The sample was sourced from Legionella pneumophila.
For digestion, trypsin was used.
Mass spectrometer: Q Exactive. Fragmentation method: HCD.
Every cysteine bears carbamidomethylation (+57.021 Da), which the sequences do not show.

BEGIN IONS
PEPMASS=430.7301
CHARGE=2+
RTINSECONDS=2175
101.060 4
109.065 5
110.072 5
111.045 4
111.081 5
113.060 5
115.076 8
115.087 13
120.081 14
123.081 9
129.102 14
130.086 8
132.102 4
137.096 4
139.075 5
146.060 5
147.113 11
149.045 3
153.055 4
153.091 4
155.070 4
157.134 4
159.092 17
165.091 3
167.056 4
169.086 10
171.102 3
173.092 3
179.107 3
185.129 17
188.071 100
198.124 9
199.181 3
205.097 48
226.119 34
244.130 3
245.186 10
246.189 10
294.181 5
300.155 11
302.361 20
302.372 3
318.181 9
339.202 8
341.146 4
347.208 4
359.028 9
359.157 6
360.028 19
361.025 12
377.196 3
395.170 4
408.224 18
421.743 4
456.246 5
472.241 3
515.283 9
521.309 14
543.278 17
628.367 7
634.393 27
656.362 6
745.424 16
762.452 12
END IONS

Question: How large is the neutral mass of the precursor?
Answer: 859.446 Da; that is (m/z − 1.00728) times 2.

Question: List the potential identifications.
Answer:
1) DKDAILW 95%

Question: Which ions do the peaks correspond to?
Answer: y(1) (205.097), y(2) (318.181), y(6) (745.424), b(2) (244.130), b(3) (359.157), b(5) (543.278), b(6) (656.362), b(2)-H2O (226.119), b(3)-H2O (341.146), a(5) (515.283), a(6) (628.367), DAI internal (300.155), immonium W (159.092)

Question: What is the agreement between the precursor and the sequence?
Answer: Calc. m/z 430.7293, error +1.9 ppm.

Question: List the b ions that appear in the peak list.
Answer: b2, b3, b5 and b6.

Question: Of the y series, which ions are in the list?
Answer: y1, y2 and y6.

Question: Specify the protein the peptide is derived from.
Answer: enoyl-CoA hydratase (JBJ86_02880, A0AAN5PHH2), residues 12 to 18 (not unique: other genes encoding it, 5).